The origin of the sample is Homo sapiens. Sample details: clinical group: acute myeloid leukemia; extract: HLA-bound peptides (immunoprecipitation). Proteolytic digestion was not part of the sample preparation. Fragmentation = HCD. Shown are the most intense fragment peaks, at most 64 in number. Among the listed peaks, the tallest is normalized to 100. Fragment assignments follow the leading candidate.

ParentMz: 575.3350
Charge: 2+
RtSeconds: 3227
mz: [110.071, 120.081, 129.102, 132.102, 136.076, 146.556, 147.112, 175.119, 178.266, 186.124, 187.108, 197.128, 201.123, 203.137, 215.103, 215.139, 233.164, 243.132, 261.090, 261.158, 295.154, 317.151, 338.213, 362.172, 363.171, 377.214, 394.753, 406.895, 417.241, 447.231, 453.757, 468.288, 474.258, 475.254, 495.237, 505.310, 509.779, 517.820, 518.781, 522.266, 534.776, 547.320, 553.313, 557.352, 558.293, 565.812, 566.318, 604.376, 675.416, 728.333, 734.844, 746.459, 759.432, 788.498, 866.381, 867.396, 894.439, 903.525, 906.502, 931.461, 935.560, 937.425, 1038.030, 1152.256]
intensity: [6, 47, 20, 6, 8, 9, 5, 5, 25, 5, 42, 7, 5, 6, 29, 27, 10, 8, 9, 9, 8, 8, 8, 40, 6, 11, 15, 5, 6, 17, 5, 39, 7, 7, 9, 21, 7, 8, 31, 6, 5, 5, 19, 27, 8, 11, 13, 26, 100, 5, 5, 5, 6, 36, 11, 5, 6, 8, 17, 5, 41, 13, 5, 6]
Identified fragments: immonium F = 120.081, y1 = 175.119, a2 = 187.108, b2 = 215.103, internal FI-28 = 233.164, internal FI = 261.158, y6^2 = 338.213, b3 = 362.172, y3 = 377.214, y7^2 = 394.753, y8^2 = 468.288, b4 = 475.254, y4 = 505.310, y9^2 = 517.820, y5 = 604.376, y6 = 675.416, y7 = 788.498, y8 = 935.560
Assignment: DVFIAVKTTR
Confidence in the match: confident
Next best: none close
Modified residues: none; Formula: C52H88N14O15; Monoisotopic mass: 1148.6554 Da; Error: +0.1 ppm; Intensity explained: 53%; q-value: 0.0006; Order not fixed by the main ion series: none